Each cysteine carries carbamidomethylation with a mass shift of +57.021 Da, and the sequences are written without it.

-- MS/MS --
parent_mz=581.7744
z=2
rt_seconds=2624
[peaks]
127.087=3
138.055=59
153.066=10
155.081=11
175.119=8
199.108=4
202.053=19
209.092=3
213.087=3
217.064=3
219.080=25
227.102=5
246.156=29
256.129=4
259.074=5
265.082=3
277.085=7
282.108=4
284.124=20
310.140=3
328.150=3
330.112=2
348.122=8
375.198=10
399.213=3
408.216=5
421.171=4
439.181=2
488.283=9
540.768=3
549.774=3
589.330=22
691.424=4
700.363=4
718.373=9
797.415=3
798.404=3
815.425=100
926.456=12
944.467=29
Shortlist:
1. AM(+15.99)EPETLEAR | 0.99
Calculated mass: 1161.5336 Da
Organism: Homo sapiens
Measured neutral mass: 1161.534 Da
Assigned peaks: 155.081 b2-CH4SO, 175.119 y1, 199.108 EP-CO internal, 209.092 EP-H2O internal, 219.080 b2, 227.102 EP internal, 246.156 y2, 259.074 M(+15.99)E-H2O internal, 277.085 M(+15.99)E internal, 284.124 b3-CH4SO, 310.140 PET-H2O internal, 328.150 PET internal, 330.112 b3-H2O, 348.122 b3, 375.198 y3, 399.213 y7-H2O++, 408.216 y7++, 488.283 y4, 549.774 precursor-CH4SO++, 589.330 y5, 700.363 y6-H2O, 718.373 y6, 797.415 y7-H2O, 798.404 y7-NH3, 815.425 y7, 926.456 y8-H2O, 944.467 y8

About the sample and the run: Organism(s): Homo sapiens. Ions fragmented via HCD.